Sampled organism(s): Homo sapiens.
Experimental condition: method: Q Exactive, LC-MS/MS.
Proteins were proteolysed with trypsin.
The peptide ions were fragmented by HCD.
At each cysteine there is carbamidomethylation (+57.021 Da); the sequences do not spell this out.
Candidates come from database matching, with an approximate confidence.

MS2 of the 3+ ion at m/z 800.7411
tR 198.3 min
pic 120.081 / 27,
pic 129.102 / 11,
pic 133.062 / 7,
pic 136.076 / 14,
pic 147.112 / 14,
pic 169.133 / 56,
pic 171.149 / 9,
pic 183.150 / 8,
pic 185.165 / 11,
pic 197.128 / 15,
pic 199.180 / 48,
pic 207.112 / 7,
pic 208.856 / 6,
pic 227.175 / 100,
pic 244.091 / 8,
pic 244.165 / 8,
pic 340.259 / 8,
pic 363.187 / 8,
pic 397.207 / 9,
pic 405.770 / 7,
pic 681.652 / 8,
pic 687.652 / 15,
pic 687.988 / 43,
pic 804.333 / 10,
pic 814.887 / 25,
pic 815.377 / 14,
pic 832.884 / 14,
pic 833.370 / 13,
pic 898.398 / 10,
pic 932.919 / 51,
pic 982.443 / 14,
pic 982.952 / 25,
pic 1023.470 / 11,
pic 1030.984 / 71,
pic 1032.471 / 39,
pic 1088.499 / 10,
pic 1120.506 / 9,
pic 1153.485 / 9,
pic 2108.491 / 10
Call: LLIPVAEGMNEIWLRCDNEK
Match probability: 90%
Next best: nothing close
Calculated mass: 2399.1977 Da
Cleavages seen: 7 of 19
Protein: Fermitin family homolog 2 (FERMT2, Q96AC1)
Organism: Homo sapiens
Measured neutral mass: 2399.201 Da
Explained peaks:
- y1-H2O, 129.102
- y1, 147.112
- internal PV-CO, 169.133
- internal PV, 197.128
- a2, 199.180
- b2, 227.175
- internal NE, 244.091
- b3, 340.259
- internal PVAE, 397.207
- y17+++, 687.652
- y6-NH3, 804.333
- y13++, 832.884
- y15++, 932.919
- y16++, 982.443
- y16++ iso1, 982.952
- y17++, 1030.984
- y8, 1120.506